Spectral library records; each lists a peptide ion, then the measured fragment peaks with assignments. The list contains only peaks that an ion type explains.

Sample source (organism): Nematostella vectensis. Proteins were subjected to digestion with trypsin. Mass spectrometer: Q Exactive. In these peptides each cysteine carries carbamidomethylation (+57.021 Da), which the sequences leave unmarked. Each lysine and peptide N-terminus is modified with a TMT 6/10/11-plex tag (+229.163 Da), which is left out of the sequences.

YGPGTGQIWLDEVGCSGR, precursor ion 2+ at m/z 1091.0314
175.118 14 y1
230.169 100 tag ion
365.237 19 a1
393.232 31 b1
450.253 21 b2
536.223 9 y5
635.289 12 y6
764.333 48 y7
879.361 9 y8
890.455 22 b7
992.444 9 y9
1003.537 20 b8
1178.521 19 y10
1189.617 8 b9
1291.605 7 y11
1417.724 15 b11
1476.686 10 y13
1546.771 8 b12
1731.804 12 y16
1788.828 17 y17
P(correct): 99%

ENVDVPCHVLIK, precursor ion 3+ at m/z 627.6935
110.071 100 H immonium
209.139 8 internal-HV-28
230.095 9 internal-PC-28
230.169 23 tag ion
237.134 7 internal-HV
258.090 9 internal-PC
359.211 4 b1
376.274 37 y1
395.148 5 internal-PCH
473.254 6 b2
489.358 29 y2
494.216 4 internal-VPCH
572.322 7 b3
602.441 53 y3
701.509 24 y4
758.422 4 a5
786.416 48 b5
838.568 10 y5
998.597 4 y6
1015.504 6 a7
1043.499 20 b7
1095.649 6 y7
1152.562 7 a8
1180.557 9 b8
P(correct): 99%

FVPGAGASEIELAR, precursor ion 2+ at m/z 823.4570
102.055 4 E immonium
112.087 4 R-17 immonium
158.092 5 y1-17
175.118 27 y1
229.129 4 y2-17
230.169 62 tag ion
246.155 4 y2
349.242 26 a1
354.177 4 internal-PGAGA
359.239 10 y3
377.237 100 b1
448.311 23 a2
476.305 46 b2
601.365 7 y5
758.437 4 b6
829.475 4 b7
1045.547 4 b9
1073.555 4 y11
1170.607 40 y12
1269.673 6 y13
P(correct): 99%

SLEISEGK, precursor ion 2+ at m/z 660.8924
230.169 100 tag ion
243.133 3 internal-LE
289.206 15 a1
317.200 46 b1
376.274 13 y1
402.289 13 a2
412.273 3 b2-18
430.284 26 b2
433.295 49 y2
531.331 15 a3
559.326 86 b3
562.337 17 y3
644.414 8 a4
649.368 56 y4
672.409 31 b4
731.446 2 a5
741.430 3 b5-18
759.441 18 b5
762.451 35 y5
860.488 5 a6
870.472 5 b6-18
873.484 6 y6-18
888.482 20 b6
891.494 22 y6
945.503 8 b7
1004.581 18 y7
P(correct): 99%

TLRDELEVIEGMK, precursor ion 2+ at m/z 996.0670
230.169 100 tag ion
376.274 54 y1
693.385 23 y4
715.427 15 b4
905.529 9 y6
1086.596 12 b7
1147.656 8 y8
1185.656 31 b8
1276.698 8 y9
1298.740 12 b9
1427.785 30 b10
P(correct): 99%

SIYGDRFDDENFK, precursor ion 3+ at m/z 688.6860
120.081 49 F immonium
136.075 10 Y immonium
230.169 100 tag ion
289.206 9 a1
317.201 34 b1
376.274 47 y1
402.290 12 a2
430.284 30 b2
523.341 31 y2
593.347 21 b3
637.384 28 y3
765.393 40 b5
766.427 47 y4
881.452 29 y5
904.468 20 b6-17
921.495 22 b6
996.479 10 y6
1143.543 10 y7
1183.589 64 b8
1298.616 88 b9
1427.656 12 b10
1541.697 17 b11
1634.756 11 y11
1747.840 11 y12
P(correct): 99%